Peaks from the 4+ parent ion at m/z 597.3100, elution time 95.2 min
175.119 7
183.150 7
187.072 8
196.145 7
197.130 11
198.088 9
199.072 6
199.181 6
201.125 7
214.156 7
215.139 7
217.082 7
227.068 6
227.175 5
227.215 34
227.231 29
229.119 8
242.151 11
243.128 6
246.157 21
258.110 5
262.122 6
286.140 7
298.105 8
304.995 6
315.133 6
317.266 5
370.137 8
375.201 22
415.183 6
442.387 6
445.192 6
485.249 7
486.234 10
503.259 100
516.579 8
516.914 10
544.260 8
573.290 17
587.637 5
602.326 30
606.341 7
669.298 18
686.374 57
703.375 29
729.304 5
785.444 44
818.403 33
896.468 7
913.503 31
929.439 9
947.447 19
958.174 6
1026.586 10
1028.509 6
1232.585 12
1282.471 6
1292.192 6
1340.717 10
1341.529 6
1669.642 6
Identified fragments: y4 (503.259), b6 (686.374), b7 (785.444), y7 (818.403), b8 (913.503), y5 (602.326), y6 (703.375), y3 (375.201), y2 (246.157), y8 (947.447), b5 (573.290), y11 (1232.585), int. QI (242.151), b12 (1340.717), b9 (1026.586), y4-NH3 (486.234), y8-H2O (929.439), int. DL (229.119), int. GE (187.072), int. GEV (286.140), y1 (175.119), int. TV (201.125), b11++ (606.341), y4-H2O (485.249), int. ES (217.082), b8-NH3 (896.468), int. QI-CO (214.156), y9-H2O (1028.509), int. GEVE (415.183), int. ES-H2O (199.072), int. LESD (445.192), y4-H2O++ (243.128), int. QGE (315.133), int. QE (258.110)
Peptide: KLESDLVQIQGEVEDTVQEAR
Estimated confidence: 99%
PTMs: none
Chemical formula: C100H168N28O39
Error: +3.6 ppm
Bonds covered: 16 of 20

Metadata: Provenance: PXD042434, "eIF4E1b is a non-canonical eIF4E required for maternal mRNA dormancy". Derived from Danio rerio. Protein digestion was performed with trypsin. Fragmented using HCD.